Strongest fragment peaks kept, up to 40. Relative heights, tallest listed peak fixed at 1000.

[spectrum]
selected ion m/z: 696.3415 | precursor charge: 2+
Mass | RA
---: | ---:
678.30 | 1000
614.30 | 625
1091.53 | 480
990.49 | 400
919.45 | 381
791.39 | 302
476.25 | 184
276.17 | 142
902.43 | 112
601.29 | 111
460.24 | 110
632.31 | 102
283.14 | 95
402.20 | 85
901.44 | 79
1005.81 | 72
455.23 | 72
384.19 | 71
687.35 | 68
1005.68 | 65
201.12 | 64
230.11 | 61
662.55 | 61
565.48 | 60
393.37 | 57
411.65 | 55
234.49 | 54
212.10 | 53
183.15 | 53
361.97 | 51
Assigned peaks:
- y2 +TR, 276.17
- y4 +AE, 476.25
- y6 +SD, 678.30
- y7 +I, 791.39
- y8 +Q, 919.45
- y9 +A, 990.49
- y10 +T, 1091.53
- b4, 402.20
- b6 +AQ, 601.29
- y8-H2O, 901.44
- y8-NH3, 902.43
- b3-H2O, 283.14
- b4-H2O, 384.19
- b5-H2O, 455.23
- int(IS), 201.12
- int(TQ-H2O), 212.10
- int(TQ), 230.11
Call: ATQTAQISDAETR (99%)
Monoisotopic mass: 1390.6688 Da | Mass error: -0.3 ppm | Share of listed intensity explained: 72% | Cleavages seen: 7 of 12 | Protein: Origin recognition complex subunit 1 (ORC1, P54784) | Species: Saccharomyces cerevisiae | Order not shown by the fragments: A1-Q3, S8-D9, A10-E11, T12-R13

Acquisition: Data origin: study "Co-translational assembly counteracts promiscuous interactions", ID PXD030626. Taxonomy: Saccharomyces cerevisiae. The sample: material: affinity pull-down eluate. Proteolysis was carried out with trypsin. Instrument = Orbitrap Fusion Lumos. Fragments with a clear isotope pattern were recalculated as singly charged ions.